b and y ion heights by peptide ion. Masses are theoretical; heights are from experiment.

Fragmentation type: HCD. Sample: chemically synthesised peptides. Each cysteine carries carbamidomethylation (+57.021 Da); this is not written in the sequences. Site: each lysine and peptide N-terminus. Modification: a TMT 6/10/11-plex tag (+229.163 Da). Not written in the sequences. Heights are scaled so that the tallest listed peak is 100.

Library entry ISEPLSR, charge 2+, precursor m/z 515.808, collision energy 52
175.119 100 y(1)
262.151 15 y(2)
343.254 35 b(1)
375.235 3 y(3)
430.286 28 b(2)
472.288 40 y(4)
559.329 50 b(3)
601.330 2 y(5)
656.382 5 b(4)
688.362 4 y(6)

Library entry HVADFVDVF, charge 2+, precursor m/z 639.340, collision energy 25
166.086 3 y(1)
265.155 4 y(2)
326.684 2 b(4)²⁺
400.219 10 b(5)²⁺
449.753 5 b(6)²⁺
466.298 1 b(2)
507.266 100 b(7)²⁺
537.335 2 b(3)
556.801 6 b(8)²⁺
652.362 3 b(4)
799.430 4 b(5)
898.498 6 b(6)
1013.525 13 b(7)
1112.594 1 b(8)

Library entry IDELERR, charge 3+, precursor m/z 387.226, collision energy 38
166.114 37 y(2)²⁺
175.119 80 y(1)
230.635 4 y(3)²⁺
287.177 36 y(4)²⁺
331.220 7 y(2)
343.254 27 b(1)
351.698 48 y(5)²⁺
409.212 16 y(6)²⁺
458.281 100 b(2)
460.263 6 y(3)
573.347 2 y(4)
587.324 41 b(3)
700.408 6 b(4)
702.389 2 y(5)
817.416 2 y(6)
829.450 4 b(5)

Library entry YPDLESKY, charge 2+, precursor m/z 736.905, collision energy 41
182.081 1 y(1)
393.234 100 b(1)
490.286 3 b(2)
539.339 28 y(2)
605.313 81 b(3)
626.371 57 y(3)
646.369 2 b(7)²⁺
718.397 13 b(4)
755.414 24 y(4)
847.440 17 b(5)
868.498 40 y(5)
934.472 6 b(6)
983.525 13 y(6)
1080.578 53 y(7)

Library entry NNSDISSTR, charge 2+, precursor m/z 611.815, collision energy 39
175.119 44 y(1)
344.213 15 b(1)
450.231 11 y(4)
458.256 12 b(2)
545.288 11 b(3)
563.315 75 y(5)
660.315 100 b(4)
765.374 8 y(7)
773.399 16 b(5)
860.431 23 b(6)
879.417 15 y(8)
1048.511 14 b(8)

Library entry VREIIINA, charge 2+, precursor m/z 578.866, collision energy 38
204.098 56 y(2)
317.182 10 y(3)
329.239 6 b(1)
364.237 58 b(4)²⁺
420.779 100 b(5)²⁺
477.321 72 b(6)²⁺
534.342 89 b(7)²⁺
543.350 96 y(5)
614.382 11 b(3)
727.466 27 b(4)
828.494 5 y(7)
840.550 66 b(5)
953.635 23 b(6)

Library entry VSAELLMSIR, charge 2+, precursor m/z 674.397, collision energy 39
175.119 81 y(1)
288.203 13 y(2)
329.239 40 b(1)
375.235 13 y(3)
416.271 21 b(2)
487.308 16 b(3)
616.350 67 b(4)
729.434 100 b(5)
732.444 26 y(6)
842.518 68 b(6)
861.486 11 y(7)
932.523 25 y(8)
973.559 20 b(7)
1019.555 57 y(9)
1060.591 13 b(8)
1173.675 13 b(9)

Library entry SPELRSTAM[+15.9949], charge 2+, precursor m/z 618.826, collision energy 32
166.053 32 y(1)
237.090 18 y(2)
317.202 87 b(1)
338.138 3 y(3)
406.745 26 b(5)²⁺
425.170 2 y(4)
450.261 10 b(6)²⁺
460.729 2 y(8)²⁺
500.785 13 b(7)²⁺
536.303 47 b(8)²⁺
543.298 100 b(3)
581.271 2 y(5)
656.382 23 b(4)
694.355 31 y(6)
920.451 39 y(8)
1071.600 3 b(8)

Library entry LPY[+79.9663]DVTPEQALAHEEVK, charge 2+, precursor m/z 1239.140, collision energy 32
343.254 100 b(1)
376.276 25 y(1)
440.307 3 b(2)
475.344 10 y(2)
604.387 12 y(3)
733.429 13 y(4)
740.404 6 y(11)²⁺
790.928 2 y(12)²⁺
798.364 28 b(4)
840.462 3 y(13)²⁺
870.488 23 y(5)
897.432 13 b(5)
937.450 3 b(14)²⁺
941.525 19 y(6)
998.480 16 b(6)
1001.972 9 b(15)²⁺
1051.506 7 b(16)²⁺
1054.609 9 y(7)
1068.017 44 y(16)²⁺
1125.646 6 y(8)
1224.575 6 b(8)
1253.705 7 y(9)
1352.634 3 b(9)
1423.671 3 b(10)
1479.800 31 y(11)
1536.755 6 b(11)
1580.848 6 y(12)
1607.792 5 b(12)
1679.917 10 y(13)

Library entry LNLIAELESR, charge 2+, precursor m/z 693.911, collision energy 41
175.119 45 y(1)
262.151 100 y(2)
343.254 36 b(1)
391.194 6 y(3)
457.297 60 b(2)
504.278 33 y(4)
570.381 73 b(3)
633.320 6 y(5)
683.465 46 b(4)
704.357 19 y(6)
754.502 37 b(5)
817.441 17 y(7)
883.545 48 b(6)
930.525 11 y(8)
996.629 8 b(7)
1044.568 26 y(9)
1125.672 5 b(8)

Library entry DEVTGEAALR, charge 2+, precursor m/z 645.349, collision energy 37
175.119 100 y(1)
288.203 6 y(2)
345.197 41 b(1)
359.240 5 y(3)
430.277 48 y(4)
474.240 42 b(2)
559.320 2 y(5)
573.308 26 b(3)
616.341 9 y(6)
674.356 16 b(4)
717.389 15 y(7)
731.377 17 b(5)
816.457 16 y(8)
860.420 37 b(6)
931.457 28 b(7)
945.500 24 y(9)
1002.494 26 b(8)
1115.578 9 b(9)